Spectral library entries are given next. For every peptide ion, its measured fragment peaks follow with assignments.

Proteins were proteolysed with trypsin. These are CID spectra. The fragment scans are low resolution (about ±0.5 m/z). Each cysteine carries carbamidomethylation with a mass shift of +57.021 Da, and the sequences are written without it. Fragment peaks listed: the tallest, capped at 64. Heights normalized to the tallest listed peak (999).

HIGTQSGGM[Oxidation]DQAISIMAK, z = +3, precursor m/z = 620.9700
349.01	345 y3
462.04	237 y4
491.10	182
497.11	516
497.95	167
500.58	183 b10²⁺
524.40	264
535.41	449
536.10	418
549.14	707 y5
550.14	253 y5 iso1
552.16	208
555.54	161
556.22	210
560.04	152
564.81	528 b11²⁺
565.89	157
570.89	165
576.88	316
580.34	174
581.22	162
582.28	153
585.35	243
586.07	149
588.29	200
590.28	258
591.00	276
591.62	380
598.36	262
599.32	213
600.07	730 b12²⁺
600.84	528
601.53	212
602.91	648
603.92	906
605.08	233
608.38	189
609.00	410
609.79	411
611.13	999
612.19	748
613.13	528
647.78	273
656.86	803 b13²⁺
657.71	193
662.30	591 y6
663.21	305 y6 iso1
680.14	155
691.16	261
700.31	292 b14²⁺
701.17	151
733.03	312
734.02	210
738.13	158 b8
744.19	337
744.92	201
748.38	174
749.18	151
756.60	299
794.82	637
795.69	155
822.14	346 b16²⁺
857.84	222 b17²⁺
867.27	293
Assignment confidence: 99%

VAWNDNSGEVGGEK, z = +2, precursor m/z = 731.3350
390.08	223 y4
486.78	164
489.16	196 y5
568.14	99 b5-H2O
568.93	102 b5-NH3
582.25	142
586.09	96 b5
610.09	117
611.07	91
613.96	142
618.08	101 y6
637.92	253
646.01	605
646.62	649 y12²⁺
659.56	106
662.89	149
667.92	122
673.91	126
675.06	254 y7
677.24	87
681.47	119
682.31	111
683.06	97 b6-NH3
686.03	92
694.75	87
695.82	113
696.77	89
699.51	107
700.17	231 b6
701.15	113 b6 iso1
704.51	110
705.69	107
708.64	134
710.72	137
711.74	134
712.97	556
713.58	325
714.39	999
716.14	146
721.87	268
722.76	387
723.52	96
762.19	106 y8
768.22	85
769.12	87 b7-H2O
791.16	163
791.81	127
848.07	744
849.11	466
850.16	352
851.16	159
864.23	110
869.28	144
876.12	157 y9
877.16	104 y9 iso1
880.10	113
883.29	344
972.17	91
973.15	104 b9
991.05	150 y10
992.15	101 y10 iso1
1056.19	100
1105.17	192 y11
1106.18	137 y11 iso1
Assignment confidence: 99%

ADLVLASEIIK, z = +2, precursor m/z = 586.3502
260.10	122 y2
300.02	276 b3
304.93	124
330.01	76
353.10	95
371.04	279 a4
373.17	108 y3
379.13	69
381.17	151
399.04	578 b4
400.04	114 b4 iso1
452.00	69
484.18	90
493.44	166
502.14	197 y4
512.12	579 b5
513.09	221 b5 iso1
522.62	132
528.66	192
550.79	89 y10²⁺
555.27	106
556.22	98
559.33	141
561.69	97
565.20	110 b6-H2O
566.08	102
567.41	63
568.36	833
569.35	127
570.40	115
571.27	97
573.34	65
574.41	88
575.35	94
577.17	384 precursor-H2O²⁺
578.23	227
579.38	70
605.65	193
660.16	692 y6
661.15	320 y6 iso1
663.08	97
670.04	168 b7
675.31	87
701.33	78
707.76	95
713.28	74
718.84	98
759.05	65
762.04	113
763.95	137
764.80	160
773.19	999 y7
774.17	548 y7 iso1
775.28	159
782.61	68
783.70	70
792.33	146
872.22	173 y8
873.30	103 y8 iso1
880.59	82
912.25	89 b9
1025.25	337 b10
1026.20	188 b10 iso1
1027.30	85
Assignment confidence: 99%